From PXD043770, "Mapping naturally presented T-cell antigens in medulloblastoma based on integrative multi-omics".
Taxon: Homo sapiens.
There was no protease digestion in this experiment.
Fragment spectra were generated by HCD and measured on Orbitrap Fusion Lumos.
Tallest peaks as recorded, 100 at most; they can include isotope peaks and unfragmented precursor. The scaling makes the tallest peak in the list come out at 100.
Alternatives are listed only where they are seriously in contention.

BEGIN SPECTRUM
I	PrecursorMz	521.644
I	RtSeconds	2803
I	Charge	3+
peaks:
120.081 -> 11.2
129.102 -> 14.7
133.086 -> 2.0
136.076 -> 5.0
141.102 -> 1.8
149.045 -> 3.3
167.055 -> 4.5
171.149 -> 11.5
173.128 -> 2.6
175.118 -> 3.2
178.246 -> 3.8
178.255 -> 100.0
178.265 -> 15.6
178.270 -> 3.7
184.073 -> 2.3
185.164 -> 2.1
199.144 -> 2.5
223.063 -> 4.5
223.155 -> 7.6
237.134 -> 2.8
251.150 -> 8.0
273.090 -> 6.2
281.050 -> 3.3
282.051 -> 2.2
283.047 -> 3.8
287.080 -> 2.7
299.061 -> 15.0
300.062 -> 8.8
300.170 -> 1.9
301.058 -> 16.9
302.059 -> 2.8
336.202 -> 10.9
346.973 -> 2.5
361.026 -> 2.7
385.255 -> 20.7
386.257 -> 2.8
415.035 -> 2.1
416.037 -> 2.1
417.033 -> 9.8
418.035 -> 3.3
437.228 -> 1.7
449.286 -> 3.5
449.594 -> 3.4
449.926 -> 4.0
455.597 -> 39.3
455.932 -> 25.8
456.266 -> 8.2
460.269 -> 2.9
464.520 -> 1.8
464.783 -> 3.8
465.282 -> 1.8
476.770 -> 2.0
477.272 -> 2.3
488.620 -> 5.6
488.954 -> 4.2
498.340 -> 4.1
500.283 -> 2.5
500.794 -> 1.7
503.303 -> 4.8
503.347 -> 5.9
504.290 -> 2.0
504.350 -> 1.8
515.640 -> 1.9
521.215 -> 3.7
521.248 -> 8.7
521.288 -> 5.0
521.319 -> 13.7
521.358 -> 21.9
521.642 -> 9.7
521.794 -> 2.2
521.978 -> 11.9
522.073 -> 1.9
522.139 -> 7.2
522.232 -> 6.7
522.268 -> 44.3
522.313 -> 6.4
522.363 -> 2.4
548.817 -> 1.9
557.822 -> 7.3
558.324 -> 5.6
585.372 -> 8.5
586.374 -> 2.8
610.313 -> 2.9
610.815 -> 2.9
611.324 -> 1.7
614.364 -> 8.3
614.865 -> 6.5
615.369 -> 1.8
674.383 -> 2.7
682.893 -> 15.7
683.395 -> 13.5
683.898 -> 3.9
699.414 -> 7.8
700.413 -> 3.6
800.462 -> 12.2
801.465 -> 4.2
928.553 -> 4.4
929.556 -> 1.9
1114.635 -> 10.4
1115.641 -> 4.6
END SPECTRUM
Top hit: VVHIWKTNSLPLR - 0.99
PTMs: none | Theoretical neutral mass: 1561.9093 Da | Bond coverage: 11 of 12 | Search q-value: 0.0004 | Source protein: Plexin-C1 (PLXNC1, O60486)
Identified fragments:
mz,ion
175.12,y1+
385.26,y3+
498.34,y4+
585.37,y5+
699.41,y6+
800.46,y7+
928.55,y8+
464.78,y8++
1114.64,y9+
557.82,y9++
614.36,y10++
682.89,y11++
455.60,y11+++
488.62,y12+++
199.14,b2+
336.20,b3+
449.29,b4+
548.82,y9-H2O++
674.38,y11-NH3++
171.15,a2+
515.64,precursor-H2O+++
521.64,precursor+++
437.23,int HIW
386.26,y3+ M+1
455.93,y11+++ M+1
456.27,y11+++ M+2
465.28,y8++ M+1
488.95,y12+++ M+1
521.98,precursor+++ M+1
558.32,y9++ M+1
586.37,y5+ M+1
614.87,y10++ M+1
615.37,y10++ M+2
683.40,y11++ M+1
683.90,y11++ M+2
700.41,y6+ M+1
801.47,y7+ M+1
929.56,y8+ M+1
1115.64,y9+ M+1